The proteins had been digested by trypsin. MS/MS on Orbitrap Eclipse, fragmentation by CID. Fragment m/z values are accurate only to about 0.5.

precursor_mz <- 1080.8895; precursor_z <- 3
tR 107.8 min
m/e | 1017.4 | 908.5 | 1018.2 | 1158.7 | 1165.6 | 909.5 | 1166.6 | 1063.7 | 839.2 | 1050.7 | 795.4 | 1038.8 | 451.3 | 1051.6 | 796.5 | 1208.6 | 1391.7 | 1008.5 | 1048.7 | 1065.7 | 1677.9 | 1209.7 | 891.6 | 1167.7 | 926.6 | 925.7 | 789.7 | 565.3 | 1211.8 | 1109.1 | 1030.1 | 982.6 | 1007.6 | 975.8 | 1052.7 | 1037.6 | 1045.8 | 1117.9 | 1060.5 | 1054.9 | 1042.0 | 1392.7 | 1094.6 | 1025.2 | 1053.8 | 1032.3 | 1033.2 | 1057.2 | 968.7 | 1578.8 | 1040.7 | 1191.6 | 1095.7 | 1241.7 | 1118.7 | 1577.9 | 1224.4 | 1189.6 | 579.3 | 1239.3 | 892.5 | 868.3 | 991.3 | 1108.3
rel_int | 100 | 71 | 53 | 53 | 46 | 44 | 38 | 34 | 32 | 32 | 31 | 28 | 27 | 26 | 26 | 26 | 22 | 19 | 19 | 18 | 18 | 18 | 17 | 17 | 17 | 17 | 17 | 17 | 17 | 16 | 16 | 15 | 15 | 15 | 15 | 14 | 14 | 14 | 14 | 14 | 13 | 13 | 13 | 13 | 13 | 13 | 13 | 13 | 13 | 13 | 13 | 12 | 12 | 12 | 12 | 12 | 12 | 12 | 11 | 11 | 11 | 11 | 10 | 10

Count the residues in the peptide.
Peptide length = 23 residues.

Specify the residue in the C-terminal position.
Lysine, K.

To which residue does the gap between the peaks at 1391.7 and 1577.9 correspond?
The difference is 186.2, which corresponds to tryptophan (W), residue mass 186.1.

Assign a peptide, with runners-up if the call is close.
#1 (tmtpro)-IVFDGDVDPEWVENLNSVLDDNK(tmtpro) (0.99)

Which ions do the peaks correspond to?
b15++ (1017.4); y5 (908.5); b8 (1165.6); y5 M+1 (909.5); b8 M+1 (1166.6); b12++ (839.2); b7 (1050.7); y4 (795.4); y15++ (1038.8); y1 (451.3); b7 M+1 (1051.6); y8 (1208.6); b10 (1391.7); y8 M+1 (1209.7); y13++ (925.7); b11++ (789.7); y2 (565.3); y6 (1007.6); b10 M+1 (1392.7); y7 (1094.6); b11 M+1 (1578.8); y8-NH3 (1191.6); b11 (1577.9)

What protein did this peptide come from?
Cytoplasmic dynein 1 heavy chain 1 (DYNC1H1, Q14204), residues 2301 to 2323.

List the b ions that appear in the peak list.
b7, b8, b10, b11, b12 and b15.

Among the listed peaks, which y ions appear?
y1, y2, y4, y5, y6, y7, y8, y13 and y15.

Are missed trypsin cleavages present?
No, none.